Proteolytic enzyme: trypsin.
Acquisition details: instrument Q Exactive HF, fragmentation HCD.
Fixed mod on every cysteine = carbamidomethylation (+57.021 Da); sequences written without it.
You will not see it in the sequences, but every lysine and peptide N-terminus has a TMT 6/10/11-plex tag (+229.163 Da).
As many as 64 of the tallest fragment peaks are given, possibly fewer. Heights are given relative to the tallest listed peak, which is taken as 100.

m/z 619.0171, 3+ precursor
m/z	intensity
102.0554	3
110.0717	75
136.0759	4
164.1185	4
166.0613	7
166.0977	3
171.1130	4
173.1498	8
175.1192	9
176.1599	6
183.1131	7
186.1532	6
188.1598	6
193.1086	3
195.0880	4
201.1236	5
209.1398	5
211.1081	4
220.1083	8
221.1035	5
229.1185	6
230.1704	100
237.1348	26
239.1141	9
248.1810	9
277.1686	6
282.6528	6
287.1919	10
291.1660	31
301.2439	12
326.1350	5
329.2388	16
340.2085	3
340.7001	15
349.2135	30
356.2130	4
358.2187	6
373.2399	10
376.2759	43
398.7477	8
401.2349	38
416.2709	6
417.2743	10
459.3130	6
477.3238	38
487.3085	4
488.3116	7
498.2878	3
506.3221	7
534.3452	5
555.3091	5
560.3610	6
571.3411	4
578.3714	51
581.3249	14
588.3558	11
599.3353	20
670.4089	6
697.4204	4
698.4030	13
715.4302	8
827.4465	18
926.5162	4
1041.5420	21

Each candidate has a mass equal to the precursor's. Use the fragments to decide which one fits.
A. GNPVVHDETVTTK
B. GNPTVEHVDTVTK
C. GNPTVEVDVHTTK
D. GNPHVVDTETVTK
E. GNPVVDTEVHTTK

GNPTVEVDVHTTK, listed as C. Per candidate, the matched b and y ions number 6 for A, 8 for B, 13 for C, 5 for D and 9 for E.

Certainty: confident
Matched peaks: immonium E at 102.0554, immonium H at 110.0717, internal TV-H2O at 183.1131, internal TV at 201.1236, internal VH-CO at 209.1398, internal VE-H2O at 211.1081, internal HT-H2O at 221.1035, internal VE at 229.1185, whole tag at 230.1704, internal VH at 237.1348, internal HT at 239.1141, b1+ at 287.1919, y4-H2O++ at 349.2135, y4++ at 358.2187, a2+ at 373.2399, y1+ at 376.2759, y5-H2O++ at 398.7477, b2+ at 401.2349, y2-H2O+ at 459.3130, y2+ at 477.3238, b3+ at 498.2878, y3-H2O+ at 560.3610, a4+ at 571.3411, y3+ at 578.3714, b4-H2O+ at 581.3249, b4+ at 599.3353, a5+ at 670.4089, y4-H2O+ at 697.4204, b5+ at 698.4030, y4+ at 715.4302, b6+ at 827.4465, b7+ at 926.5162, b8+ at 1041.5420